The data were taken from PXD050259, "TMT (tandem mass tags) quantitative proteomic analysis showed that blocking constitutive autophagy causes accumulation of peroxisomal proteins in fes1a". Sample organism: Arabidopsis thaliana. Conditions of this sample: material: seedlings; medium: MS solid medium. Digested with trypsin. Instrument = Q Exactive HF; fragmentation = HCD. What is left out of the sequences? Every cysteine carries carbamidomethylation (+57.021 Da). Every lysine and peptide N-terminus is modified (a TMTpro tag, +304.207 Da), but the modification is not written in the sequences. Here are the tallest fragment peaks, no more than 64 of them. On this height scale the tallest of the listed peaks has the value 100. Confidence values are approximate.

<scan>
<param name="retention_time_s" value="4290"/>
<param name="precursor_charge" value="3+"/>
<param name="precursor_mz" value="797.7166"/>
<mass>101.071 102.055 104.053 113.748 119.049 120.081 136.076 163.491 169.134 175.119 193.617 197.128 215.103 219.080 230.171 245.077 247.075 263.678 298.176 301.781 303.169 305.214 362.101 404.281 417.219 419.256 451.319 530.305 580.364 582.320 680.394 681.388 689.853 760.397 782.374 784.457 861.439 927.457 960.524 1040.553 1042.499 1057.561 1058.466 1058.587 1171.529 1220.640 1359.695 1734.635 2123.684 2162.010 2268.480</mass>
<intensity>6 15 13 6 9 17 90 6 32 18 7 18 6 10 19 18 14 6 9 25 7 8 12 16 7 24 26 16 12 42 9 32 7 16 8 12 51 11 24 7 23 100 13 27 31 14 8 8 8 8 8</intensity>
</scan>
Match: NYVDMDEYPVTTELQNR, 0.99
Elemental formula: C97[13C]7H160N24[15N]2O36S | Mass error: -4.4 ppm | Share of listed intensity explained: 71%
Annotated peaks: 101.071 immonium Q, 102.055 immonium E, 104.053 immonium M, 136.076 immonium Y, 169.134 PV-CO internal, 175.119 y1, 197.128 PV internal, 215.103 VD internal, 219.080 DM-CO internal, 245.077 DE internal, 247.075 DM internal, 298.176 PVT internal, 305.214 intact tag, 362.101 DMD internal, 417.219 y3, 419.256 b1, 530.305 y4, 582.320 b2, 681.388 b3, 760.397 y6, 861.439 y7, 927.457 b5, 960.524 y8, 1040.553 y9-NH3, 1042.499 b6, 1057.561 y9, 1171.529 b7, 1220.640 y10